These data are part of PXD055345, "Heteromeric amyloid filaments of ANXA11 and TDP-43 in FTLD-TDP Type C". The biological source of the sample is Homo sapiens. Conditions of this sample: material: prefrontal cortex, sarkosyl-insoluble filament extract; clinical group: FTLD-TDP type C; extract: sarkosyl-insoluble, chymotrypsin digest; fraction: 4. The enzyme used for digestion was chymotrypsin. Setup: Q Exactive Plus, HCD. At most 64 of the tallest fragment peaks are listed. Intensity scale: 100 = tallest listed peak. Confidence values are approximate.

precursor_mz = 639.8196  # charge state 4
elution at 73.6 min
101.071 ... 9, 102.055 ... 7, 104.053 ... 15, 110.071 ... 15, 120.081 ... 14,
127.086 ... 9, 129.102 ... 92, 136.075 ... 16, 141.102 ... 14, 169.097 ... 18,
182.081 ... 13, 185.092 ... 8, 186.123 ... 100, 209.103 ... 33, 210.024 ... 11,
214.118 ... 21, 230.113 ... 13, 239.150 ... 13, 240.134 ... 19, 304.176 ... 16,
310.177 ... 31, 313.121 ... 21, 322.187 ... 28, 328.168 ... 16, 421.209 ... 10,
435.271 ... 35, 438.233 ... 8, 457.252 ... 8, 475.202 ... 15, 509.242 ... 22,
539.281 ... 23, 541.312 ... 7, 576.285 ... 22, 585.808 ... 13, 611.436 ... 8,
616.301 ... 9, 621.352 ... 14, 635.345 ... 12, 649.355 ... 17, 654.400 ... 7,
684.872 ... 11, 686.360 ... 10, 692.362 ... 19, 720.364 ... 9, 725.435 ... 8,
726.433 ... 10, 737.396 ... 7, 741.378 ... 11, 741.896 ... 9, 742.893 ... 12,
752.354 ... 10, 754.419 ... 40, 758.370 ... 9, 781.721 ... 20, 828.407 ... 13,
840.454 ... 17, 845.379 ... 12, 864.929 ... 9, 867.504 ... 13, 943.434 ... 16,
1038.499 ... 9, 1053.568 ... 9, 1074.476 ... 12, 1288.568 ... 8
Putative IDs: {"NVSRPSLLADSKDVMDSTTTQKY": "99%"}
Mods: none | Elemental formula: C107H178N30O40S | Theoretical neutral mass: 2555.2537 Da | Mass error: -1.7 ppm | Backbone bonds with an ion: 15 of 22 | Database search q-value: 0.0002 | From protein: Pre-mRNA-processing-splicing factor 8 (PRPF8, Q6P2Q9) | Protein positions: 1638-1660 | Measured neutral mass: 2555.249 Da | Order taken from the database: N1-V2, S3-R4, P5-L7, A9-D10, S11-K12
Ion assignments:
m/z 101.071: immonium Q
m/z 104.053: immonium M
m/z 136.075: immonium Y
m/z 182.081: y1
m/z 185.092: int(PS)
m/z 186.123: a2
m/z 214.118: b2
m/z 230.113: int(TQ)
m/z 310.177: y2
m/z 421.209: y3-NH3
m/z 438.233: y3
m/z 457.252: b4
m/z 539.281: y4
m/z 692.362: b13(2+)
m/z 737.396: b7-NH3
m/z 741.378: y6
m/z 741.896: b14(2+)
m/z 752.354: y13(2+)
m/z 754.419: b7
m/z 781.721: y21(3+)
m/z 828.407: y7
m/z 845.379: y15(2+)
m/z 864.929: b16(2+)
m/z 867.504: b8
m/z 943.434: y8
m/z 1053.568: b10
m/z 1074.476: y9
m/z 1288.568: y11